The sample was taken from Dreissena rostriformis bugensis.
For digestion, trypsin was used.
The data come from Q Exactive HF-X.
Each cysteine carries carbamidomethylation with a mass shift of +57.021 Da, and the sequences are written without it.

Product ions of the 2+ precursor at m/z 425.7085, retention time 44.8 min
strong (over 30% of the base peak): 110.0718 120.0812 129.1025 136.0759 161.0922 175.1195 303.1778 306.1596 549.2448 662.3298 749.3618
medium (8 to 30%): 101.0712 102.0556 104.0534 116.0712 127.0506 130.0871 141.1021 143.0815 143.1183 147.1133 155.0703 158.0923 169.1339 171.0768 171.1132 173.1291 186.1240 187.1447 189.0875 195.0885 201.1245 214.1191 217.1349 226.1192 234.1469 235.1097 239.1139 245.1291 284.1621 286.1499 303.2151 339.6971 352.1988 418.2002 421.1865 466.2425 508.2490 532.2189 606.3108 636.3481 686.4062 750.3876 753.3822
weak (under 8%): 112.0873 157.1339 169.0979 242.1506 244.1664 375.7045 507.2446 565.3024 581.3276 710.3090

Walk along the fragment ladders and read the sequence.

With a charge of 2+, the precursor at m/z 425.7085 amounts to 849.402 Da as a neutral molecule.

y ladder as read from the C-terminus, with water plus a proton (19.018) as the base:
y1 175.1195: +156.1017 = R
y2 306.1596: +131.0401 = M
y3 421.1865: +115.0269 = D
y4 549.2448: +128.0583 = Q
y5 662.3298: +113.0850 = L/I
y6 749.3618: +87.0320 = S
Difference between MH+ and the last y ion: 101.05 = T

The matched peptide is TSLQDMR, calculated mass 849.401 Da. Caveat: nothing in these steps tells L from I.

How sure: 99%
Interpreted peaks:
101.0712 imm Q
104.0534 imm M
112.0873 imm R-NH3
158.0923 y1-NH3
161.0922 a2
171.0768 b2-H2O
175.1195 y1
189.0875 b2
284.1621 b3-H2O
306.1596 y2
421.1865 y3
532.2189 y4-NH3
549.2448 y4
662.3298 y5
749.3618 y6